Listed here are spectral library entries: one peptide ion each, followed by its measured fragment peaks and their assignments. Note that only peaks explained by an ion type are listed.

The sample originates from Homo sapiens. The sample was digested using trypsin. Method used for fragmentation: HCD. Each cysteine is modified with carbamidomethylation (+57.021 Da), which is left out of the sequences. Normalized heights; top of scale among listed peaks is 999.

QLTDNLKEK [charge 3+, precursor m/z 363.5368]
197.13	999	int LT-H2O
214.15	126	a2
215.14	180	int LT
217.08	180	int TD
224.14	189	b2-H2O
258.14	455	y2-H2O
276.16	365	y2
316.19	225	y5(2+)
325.19	170	b3-H2O
357.53	685	p-H2O(3+)
373.71	479	y6(2+)
404.25	494	y3
415.22	230	y7-H2O(2+)
424.23	904	y7(2+)
440.21	413	b4-H2O
517.33	371	y4
554.26	417	b5-H2O
631.38	494	y5
729.38	129	y6-NH3
746.40	471	y6
847.45	137	y7
Conf.: 99%

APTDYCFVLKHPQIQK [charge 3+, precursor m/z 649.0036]
101.07	104	imm. Q
110.07	434	imm. H
120.08	421	imm. F
129.10	999	y1-H2O
130.09	199	y1-NH3
133.04	110	imm. C(cam)
136.08	494	imm. Y
141.10	378	a2
147.11	218	y1
169.10	208	b2
171.11	182	int PT-CO
181.10	99	int PT-H2O
199.11	118	int PT
217.08	81	int TD
226.12	304	int PQ
242.15	78	a3
257.16	129	y2-H2O
258.15	175	y2-NH3
275.17	104	y2
296.12	75	int PTD-H2O
314.13	142	int PTD
339.20	103	int PQI
388.26	105	y3
407.18	92	int CFV
439.13	76	int DYC
613.37	546	y5
750.43	138	y6
878.52	96	y7
991.61	122	y8
Conf.: 99%